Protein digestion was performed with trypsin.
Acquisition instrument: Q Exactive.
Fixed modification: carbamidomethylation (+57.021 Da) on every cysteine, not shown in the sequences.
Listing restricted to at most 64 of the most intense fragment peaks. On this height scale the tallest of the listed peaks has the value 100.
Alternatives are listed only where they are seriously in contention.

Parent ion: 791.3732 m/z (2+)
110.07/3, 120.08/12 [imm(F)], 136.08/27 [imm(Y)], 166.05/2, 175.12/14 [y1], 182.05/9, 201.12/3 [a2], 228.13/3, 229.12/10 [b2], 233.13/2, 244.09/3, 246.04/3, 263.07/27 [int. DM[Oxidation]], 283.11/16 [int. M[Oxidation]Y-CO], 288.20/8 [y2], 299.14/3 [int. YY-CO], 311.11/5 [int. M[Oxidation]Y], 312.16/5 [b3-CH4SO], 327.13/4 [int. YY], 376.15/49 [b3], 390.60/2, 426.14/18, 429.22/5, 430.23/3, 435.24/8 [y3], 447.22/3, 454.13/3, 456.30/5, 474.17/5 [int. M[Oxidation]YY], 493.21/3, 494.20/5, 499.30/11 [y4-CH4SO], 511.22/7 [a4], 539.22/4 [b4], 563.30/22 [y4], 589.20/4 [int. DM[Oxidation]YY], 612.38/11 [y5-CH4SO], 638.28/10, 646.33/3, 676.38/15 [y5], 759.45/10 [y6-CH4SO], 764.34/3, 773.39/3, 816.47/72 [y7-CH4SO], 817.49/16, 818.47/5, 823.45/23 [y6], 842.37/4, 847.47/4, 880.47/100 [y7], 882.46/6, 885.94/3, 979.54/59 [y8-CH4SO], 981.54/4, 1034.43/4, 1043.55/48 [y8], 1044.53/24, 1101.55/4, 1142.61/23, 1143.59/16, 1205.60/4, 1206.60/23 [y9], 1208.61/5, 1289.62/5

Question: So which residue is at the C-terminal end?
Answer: Arginine (R).

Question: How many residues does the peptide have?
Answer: Residues: 12.

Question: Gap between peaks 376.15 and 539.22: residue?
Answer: That is a gap of 163.07, so it matches tyrosine (Y) (residue mass 163.06).

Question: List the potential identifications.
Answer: IDM[Oxidation]YYGFIQM[Oxidation]LR
Confidence: 99%
Alternatives: none close

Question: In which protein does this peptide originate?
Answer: Dynein heavy chain at 62B (Dhc62B, Q7KVA7), residues 446 to 457.

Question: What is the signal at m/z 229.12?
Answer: The annotation at m/z 229.12 is b2, which stands for the first 2 residues (ID), charge 1+.

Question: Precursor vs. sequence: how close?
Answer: The theoretical value, m/z 791.3756, yields a relative error of -3.1 ppm.

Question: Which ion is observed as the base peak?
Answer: At m/z 880.47: y7, corresponding to the last 7 residues (GFIQMLR), charge 1+.